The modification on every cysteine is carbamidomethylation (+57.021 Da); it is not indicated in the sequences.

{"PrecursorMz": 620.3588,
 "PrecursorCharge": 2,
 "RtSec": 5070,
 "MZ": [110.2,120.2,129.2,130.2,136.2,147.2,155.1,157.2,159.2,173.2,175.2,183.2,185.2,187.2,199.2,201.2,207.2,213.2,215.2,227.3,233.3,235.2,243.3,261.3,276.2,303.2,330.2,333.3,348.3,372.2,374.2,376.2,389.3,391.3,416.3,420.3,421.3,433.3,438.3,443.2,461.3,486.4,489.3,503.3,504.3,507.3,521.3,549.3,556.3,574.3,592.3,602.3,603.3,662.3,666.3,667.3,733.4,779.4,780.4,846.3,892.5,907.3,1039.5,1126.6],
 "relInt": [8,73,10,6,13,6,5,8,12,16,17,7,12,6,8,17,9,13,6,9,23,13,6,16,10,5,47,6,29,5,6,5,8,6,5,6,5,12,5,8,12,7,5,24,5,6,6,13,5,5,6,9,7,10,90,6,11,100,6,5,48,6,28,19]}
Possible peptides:
* LSFLLYNLTR: very high
Mods: none
Formula: C59H94N14O15
Calculated mass: 1238.7023 Da
Error: +0.6 ppm
Bonds covered: 9 of 9
Source protein: Putative virion structural protein 26 (SPN3US_0259, G5DF02)
Residues: 347-356
Protein's organism: Salmonella phage
Neutral mass: 1238.703 Da
Ion assignments:
ion	m/z
Imm-F	120.2
Imm-Y	136.2
y1-H2O	157.2
a2	173.2
y1	175.2
b2-H2O	183.2
b2	201.2
y2	276.2
b3-H2O	330.2
b3	348.3
y3-NH3	372.2
y3	389.3
a4	433.3
b4-H2O	443.2
b4	461.3
y4-NH3	486.4
y4	503.3
y4 isotope	504.3
b5-H2O	556.3
b5	574.3
y5	666.3
y5 isotope	667.3
y6	779.4
y6 isotope	780.4
y7	892.5
y8	1039.5
y9	1126.6

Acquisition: Species of origin: Salmonella phage SPN3US. The sample: material: cells; medium: M9CA medium with glucose. Proteins were cut into peptides with trypsin. Data were collected on Orbitrap Fusion Lumos. Fragment m/z values are accurate only to about 0.5.